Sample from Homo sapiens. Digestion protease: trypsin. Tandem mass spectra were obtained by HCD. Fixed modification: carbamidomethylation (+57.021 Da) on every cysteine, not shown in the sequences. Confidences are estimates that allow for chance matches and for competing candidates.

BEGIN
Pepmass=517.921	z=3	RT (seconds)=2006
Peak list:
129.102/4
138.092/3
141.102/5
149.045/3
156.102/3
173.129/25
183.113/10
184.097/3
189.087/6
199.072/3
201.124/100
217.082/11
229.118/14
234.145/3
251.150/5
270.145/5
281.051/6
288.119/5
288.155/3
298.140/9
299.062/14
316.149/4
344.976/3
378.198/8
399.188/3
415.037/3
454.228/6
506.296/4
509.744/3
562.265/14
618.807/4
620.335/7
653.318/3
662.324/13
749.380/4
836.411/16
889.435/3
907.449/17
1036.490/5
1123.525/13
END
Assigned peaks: 201.124 a2, 907.449 y9, 836.411 y8, 229.118 b2, 562.265 y11²⁺, 1123.525 y11, 662.324 y13²⁺, 217.082 int(SE), 298.140 b3-H2O, 378.198 y4, 620.335 y6, 454.228 y9²⁺, 189.087 int(SE-CO), 1036.490 y10, 288.119 int(SEA), 749.380 y7, 506.296 y5, 129.102 y1-H2O, 316.149 b3, 618.807 y12²⁺, 288.155 a3, 509.744 y10-H2O²⁺, 234.145 y2, 889.435 y9-H2O, 199.072 int(SE-H2O), 653.318 y13-H2O²⁺
Proposed peptides:
1. DLSLSEASENKGSSK | confident, 99%
Modified residues: none | Bond coverage: 11 of 14 | Source protein: Matrix extracellular phosphoglycoprotein (MEPE, Q9NQ76) | Taxon: Homo sapiens | Neutral mass: 1550.741 Da